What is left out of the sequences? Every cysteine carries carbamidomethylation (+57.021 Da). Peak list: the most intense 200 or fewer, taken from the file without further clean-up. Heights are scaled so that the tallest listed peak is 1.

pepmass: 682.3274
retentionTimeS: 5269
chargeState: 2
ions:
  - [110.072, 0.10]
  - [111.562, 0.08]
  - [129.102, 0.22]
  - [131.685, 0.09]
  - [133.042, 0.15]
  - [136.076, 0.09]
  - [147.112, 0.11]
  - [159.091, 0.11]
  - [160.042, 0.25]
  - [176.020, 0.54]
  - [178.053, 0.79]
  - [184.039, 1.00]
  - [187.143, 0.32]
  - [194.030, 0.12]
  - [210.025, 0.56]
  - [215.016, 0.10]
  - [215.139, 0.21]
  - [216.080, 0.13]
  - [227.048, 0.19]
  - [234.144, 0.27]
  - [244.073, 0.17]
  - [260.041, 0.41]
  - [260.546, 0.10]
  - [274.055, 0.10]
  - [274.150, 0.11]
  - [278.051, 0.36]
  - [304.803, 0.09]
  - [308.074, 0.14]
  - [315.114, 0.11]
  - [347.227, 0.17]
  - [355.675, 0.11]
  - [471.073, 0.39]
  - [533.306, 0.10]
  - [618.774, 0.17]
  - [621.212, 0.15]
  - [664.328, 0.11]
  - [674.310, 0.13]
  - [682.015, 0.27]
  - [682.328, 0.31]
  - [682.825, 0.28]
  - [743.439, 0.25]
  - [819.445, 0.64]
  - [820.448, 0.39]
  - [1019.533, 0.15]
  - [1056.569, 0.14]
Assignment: CM(ox)ANQPLWLSK
Match confidence: 99%
Could also be: none found
PTMs: oxidation on M2
Intensity explained: 24%
Backbone bonds with an ion: 6 of 10
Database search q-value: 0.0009
Precursor neutral mass: 1362.640 Da
Residues whose order the peaks leave open: C1-M2, A3-Q5, P6-L7
Peak annotations:
* 147.112 = y1 +K
* 234.144 = y2 +S
* 347.227 = y3 +L
* 533.306 = y4 +W
* 743.439 = y6 +PL
* 1056.569 = y9 +ANQ
* 308.074 = b2 +CM(ox)
* 621.212 = b5 +ANQ
* 129.102 = y1-H2O
* 244.073 = b2-CH4SO
* 133.042 = a1
* 682.328 = p++
* 159.091 = immonium W
* 682.825 = p++ isotope

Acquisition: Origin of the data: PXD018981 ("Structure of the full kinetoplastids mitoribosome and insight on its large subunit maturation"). Organisms in this study: Leishmania tarentolae and Trypanosoma cruzi cruzi. The protein sample was treated with trypsin for digestion. For these measurements the instrument was Q Exactive.